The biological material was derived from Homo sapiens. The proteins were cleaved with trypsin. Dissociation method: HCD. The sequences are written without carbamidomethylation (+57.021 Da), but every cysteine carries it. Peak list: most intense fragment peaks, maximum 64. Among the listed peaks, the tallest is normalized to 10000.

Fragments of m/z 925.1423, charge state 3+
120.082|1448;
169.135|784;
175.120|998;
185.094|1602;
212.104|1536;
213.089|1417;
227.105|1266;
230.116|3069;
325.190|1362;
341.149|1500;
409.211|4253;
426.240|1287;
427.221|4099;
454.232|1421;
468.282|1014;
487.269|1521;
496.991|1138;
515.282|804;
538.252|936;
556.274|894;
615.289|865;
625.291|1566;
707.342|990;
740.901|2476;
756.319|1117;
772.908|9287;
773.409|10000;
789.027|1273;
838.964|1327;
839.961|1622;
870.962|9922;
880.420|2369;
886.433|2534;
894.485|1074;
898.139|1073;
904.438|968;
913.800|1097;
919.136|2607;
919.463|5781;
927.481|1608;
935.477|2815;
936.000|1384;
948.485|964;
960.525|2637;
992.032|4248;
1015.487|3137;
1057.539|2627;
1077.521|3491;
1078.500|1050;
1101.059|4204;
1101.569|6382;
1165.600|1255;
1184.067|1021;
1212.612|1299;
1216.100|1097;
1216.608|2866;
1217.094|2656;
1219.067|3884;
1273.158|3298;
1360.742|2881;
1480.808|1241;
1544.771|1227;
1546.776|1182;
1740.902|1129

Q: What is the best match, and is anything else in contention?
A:
1. QTLTESMLEPVPELKEQIQAWM[+15.9949]R - secure, 99%

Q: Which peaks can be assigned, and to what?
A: 175.120 [y1] | 707.342 [y5] | 948.485 [y7] | 1077.521 [y8] | 1544.771 [y12] | 772.908 [y12^2+] | 1740.902 [y14] | 870.962 [y14^2+] | 935.477 [y15^2+] | 992.032 [y16^2+] | 1057.539 [y17^2+] | 1101.059 [y18^2+] | 1165.600 [y19^2+] | 1216.100 [y20^2+] | 230.116 [b2] | 904.438 [b8] | 1480.808 [y12-CH4SO] | 740.901 [y12-CH4SO^2+] | 838.964 [y14-CH4SO^2+] | 212.104 [b2-H2O] | 213.089 [b2-NH3] | 325.190 [b3-H2O] | 426.240 [b4-H2O] | 427.221 [b4-NH3] | 556.274 [b5-NH3] | 886.433 [b8-H2O] | 1015.487 [b9-H2O] | 1212.612 [b11-NH3] | 839.961 [b15-H2O^2+] | 919.136 [p-H2O^3+] | 919.463 [p-NH3^3+] | 227.105 [internal-EP] | 468.282 [internal-PELK] | 773.409 [y12^2+ isotope] | 1101.569 [y18^2+ isotope] | 1216.608 [y20^2+ isotope]

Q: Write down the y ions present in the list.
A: y1, y5, y7, y8, y12, y14, y15, y16, y17, y18, y19 and y20.

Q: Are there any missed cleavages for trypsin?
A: missed=1; after K15.

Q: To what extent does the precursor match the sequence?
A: The error is +8.1 ppm relative to the theoretical m/z of 925.1348.